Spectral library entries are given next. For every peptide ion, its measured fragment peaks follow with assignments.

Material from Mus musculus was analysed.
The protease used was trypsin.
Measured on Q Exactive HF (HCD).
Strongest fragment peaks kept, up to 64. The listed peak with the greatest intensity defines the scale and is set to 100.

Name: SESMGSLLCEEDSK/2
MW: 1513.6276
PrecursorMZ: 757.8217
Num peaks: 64
101.072 9
102.056 8 E immonium
110.071 19
120.081 15
129.102 28 y1-H2O
130.087 15 y1-NH3
136.076 11
143.081 17
147.113 34 y1
154.051 10
171.077 14
171.113 9
173.129 7 SL-CO internal
185.092 8
189.087 48 a2
191.084 20 SM-CO internal
197.129 9
199.108 7
201.124 9 SL internal
216.302 69
217.082 73 b2
219.080 13 SM internal
234.145 22 y2
243.110 12
244.166 11
272.161 9
276.102 9 SMG internal
286.104 36 b3-H2O
301.325 20
304.114 56 b3
341.145 10
349.171 13 y3
385.244 11
389.187 7 MGSL internal
392.697 9
428.297 15
476.273 9
478.215 11 y4
498.329 7
607.254 9 y5
618.290 13
675.383 22
700.359 7
710.264 52 y6
729.375 14
730.365 9
735.696 15
736.028 14
823.348 57 y7
826.120 8
859.428 7
869.466 15
936.434 28 y8
968.532 7
983.536 14
1003.486 7
1023.465 33 y9
1062.475 9 y10-H2O
1080.488 100 y10
1172.623 8
1211.530 20 y11
1229.571 7
1280.558 7 y12-H2O
1298.556 35 y12
Certainty: almost certain, 99%